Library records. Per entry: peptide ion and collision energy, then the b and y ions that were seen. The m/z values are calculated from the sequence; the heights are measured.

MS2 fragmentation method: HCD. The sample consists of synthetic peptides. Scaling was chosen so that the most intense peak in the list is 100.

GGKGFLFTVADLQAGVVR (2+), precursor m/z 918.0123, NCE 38
(115.050, 3) <b2>
(175.119, 26) <y1>
(243.145, 12) <b3>
(274.187, 6) <y2>
(300.167, 35) <b4>
(373.256, 2) <y3>
(430.277, 11) <y4>
(447.235, 34) <b5>
(501.314, 12) <y5>
(560.319, 21) <b6>
(629.373, 10) <y6>
(707.388, 8) <b7>
(742.457, 100) <y7>
(808.435, 2) <b8>
(857.484, 21) <y8>
(889.502, 2) <y17^2>
(907.504, 2) <b9>
(928.521, 48) <y9>
(1027.589, 36) <y10>
(1093.568, 1) <b11>
(1128.637, 62) <y11>
(1275.706, 70) <y12>
(1388.790, 27) <y13>
(1535.858, 7) <y14>
(1592.880, 10) <y15>

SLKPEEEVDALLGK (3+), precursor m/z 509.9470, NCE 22
(147.113, 3) <y1>
(201.123, 26) <b2>
(204.134, 14) <y2>
(308.687, 8) <y6^2>
(317.218, 11) <y3>
(329.218, 3) <b3>
(342.682, 12) <b6^2>
(358.221, 27) <y7^2>
(407.203, 38) <b7^2>
(422.742, 3) <y8^2>
(430.302, 14) <y4>
(456.737, 17) <b8^2>
(501.340, 21) <y5>
(514.251, 16) <b9^2>
(549.769, 6) <b10^2>
(555.314, 8) <b5>
(600.311, 6) <y11^2>
(606.311, 5) <b11^2>
(616.366, 100) <y6>
(662.853, 2) <b12^2>
(664.359, 62) <y12^2>
(684.356, 18) <b6>
(715.435, 33) <y7>
(720.901, 4) <y13^2>
(813.399, 65) <b7>
(844.477, 9) <y8>
(912.467, 4) <b8>
(1027.494, 2) <b9>

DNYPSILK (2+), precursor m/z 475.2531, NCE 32
(147.113, 20) <y1>
(230.077, 77) <b2>
(260.197, 28) <y2>
(279.186, 7) <y5^2>
(360.718, 3) <y6^2>
(373.281, 8) <y3>
(393.140, 3) <b3>
(460.313, 28) <y4>
(557.366, 100) <y5>
(720.429, 33) <y6>
(834.472, 1) <y7>

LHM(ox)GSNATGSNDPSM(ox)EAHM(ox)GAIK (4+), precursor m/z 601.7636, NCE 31
(147.113, 4) <y1>
(251.150, 5) <b2>
(260.197, 1) <y2>
(328.645, 2) <b6^2>
(364.163, 7) <b7^2>
(398.186, 1) <b3>
(401.855, 2) <y11^3>
(414.687, 2) <b8^2>
(510.236, 1) <y9^2>
(526.229, 2) <y15^3>
(535.291, 1) <y5>
(542.239, 1) <b5>
(553.752, 3) <y10^2>
(602.278, 100) <y11^2>
(656.282, 7) <b6>
(659.792, 5) <y12^2>
(672.350, 2) <y6>
(716.813, 6) <y13^2>
(727.319, 11) <b7>
(760.329, 6) <y14^2>
(788.840, 18) <y15^2>
(839.364, 5) <y16^2>
(872.429, 2) <y8>
(975.420, 1) <y19^2>
(1203.550, 3) <y11>

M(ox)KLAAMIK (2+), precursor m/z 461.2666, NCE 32
(147.113, 88) <y1>
(260.197, 39) <y2>
(266.152, 1) <b5^2>
(276.138, 30) <b2>
(331.672, 1) <b6^2>
(387.749, 8) <y7^2>
(388.214, 2) <b7^2>
(389.222, 21) <b3>
(391.237, 14) <y3>
(460.259, 5) <b4>
(462.274, 18) <y4>
(531.296, 19) <b5>
(533.312, 60) <y5>
(646.396, 100) <y6>
(662.336, 37) <b6>
(774.491, 15) <y7>
(775.420, 10) <b7>

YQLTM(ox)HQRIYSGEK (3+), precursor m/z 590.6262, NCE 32
(147.113, 26) <y1>
(292.129, 46) <b2>
(333.177, 8) <y3>
(420.209, 11) <y4>
(490.762, 6) <y8^2>
(537.761, 3) <b8^2>
(559.291, 19) <y9^2>
(583.272, 7) <y5>
(632.809, 9) <y10^2>
(675.835, 4) <b10^2>
(683.333, 41) <y11^2>
(696.356, 3) <y6>
(719.351, 3) <b11^2>
(739.875, 100) <y12^2>
(803.904, 10) <y13^2>
(812.383, 4) <b13^2>
(980.516, 4) <y8>
(1117.575, 5) <y9>

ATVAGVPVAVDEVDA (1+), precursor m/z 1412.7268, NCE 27
(400.219, 8) <b5>
(499.287, 17) <b6>
(596.340, 4) <b7>
(695.409, 6) <b8>
(718.325, 5) <y7>
(766.446, 7) <b9>
(865.514, 4) <b10>
(914.447, 100) <y9>
(1070.536, 4) <y11>
(1109.584, 7) <b12>